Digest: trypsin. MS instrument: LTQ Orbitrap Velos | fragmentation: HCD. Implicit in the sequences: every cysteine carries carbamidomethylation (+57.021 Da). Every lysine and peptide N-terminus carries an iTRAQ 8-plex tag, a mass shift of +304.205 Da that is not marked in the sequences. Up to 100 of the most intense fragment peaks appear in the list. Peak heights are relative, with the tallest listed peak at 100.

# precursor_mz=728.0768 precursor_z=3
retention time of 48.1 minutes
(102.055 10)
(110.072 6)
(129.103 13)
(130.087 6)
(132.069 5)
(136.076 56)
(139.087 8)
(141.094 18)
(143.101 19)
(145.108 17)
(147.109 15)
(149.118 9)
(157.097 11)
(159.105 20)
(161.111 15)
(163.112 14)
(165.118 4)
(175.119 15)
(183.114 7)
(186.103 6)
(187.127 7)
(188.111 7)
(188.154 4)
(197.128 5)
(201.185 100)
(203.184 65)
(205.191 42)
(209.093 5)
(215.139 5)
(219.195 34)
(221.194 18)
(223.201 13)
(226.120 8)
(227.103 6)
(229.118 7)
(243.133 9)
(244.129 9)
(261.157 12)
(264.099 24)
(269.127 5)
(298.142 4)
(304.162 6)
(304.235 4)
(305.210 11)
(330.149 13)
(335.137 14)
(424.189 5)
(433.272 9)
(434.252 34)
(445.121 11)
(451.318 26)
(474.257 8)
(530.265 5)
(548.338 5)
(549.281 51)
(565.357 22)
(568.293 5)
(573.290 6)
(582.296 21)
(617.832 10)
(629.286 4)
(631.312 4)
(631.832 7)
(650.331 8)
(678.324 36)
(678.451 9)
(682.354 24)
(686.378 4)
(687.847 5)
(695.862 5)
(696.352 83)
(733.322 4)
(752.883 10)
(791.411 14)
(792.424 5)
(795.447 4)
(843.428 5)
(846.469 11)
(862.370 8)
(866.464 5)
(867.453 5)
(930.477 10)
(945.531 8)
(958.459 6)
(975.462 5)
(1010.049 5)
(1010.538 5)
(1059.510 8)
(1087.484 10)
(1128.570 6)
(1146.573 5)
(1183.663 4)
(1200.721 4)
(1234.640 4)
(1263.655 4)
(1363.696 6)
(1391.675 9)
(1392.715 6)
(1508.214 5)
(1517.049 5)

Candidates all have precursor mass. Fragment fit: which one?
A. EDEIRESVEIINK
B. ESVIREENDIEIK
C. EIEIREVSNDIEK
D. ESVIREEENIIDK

Pick A, EDEIRESVEIINK.

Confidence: very high, 99%
Explained peaks: 102.055 -> Imm-E, 305.210 -> intact tag, 434.252 -> b1, 451.318 -> y1, 474.257 -> b5^2, 530.265 -> b6-17^2, 548.338 -> y2-17, 549.281 -> b2, 565.357 -> y2, 573.290 -> b7-18^2, 582.296 -> b7^2, 631.832 -> b8^2, 650.331 -> a3, 678.324 -> b3, 678.451 -> y3, 687.847 -> b9-17^2, 696.352 -> b9^2, 752.883 -> b10^2, 791.411 -> b4, 792.424 -> b4+i, 866.464 -> b12^2, 930.477 -> b5-17, 1059.510 -> b6-17, 1146.573 -> b7-17, 1363.696 -> a9, 1391.675 -> b9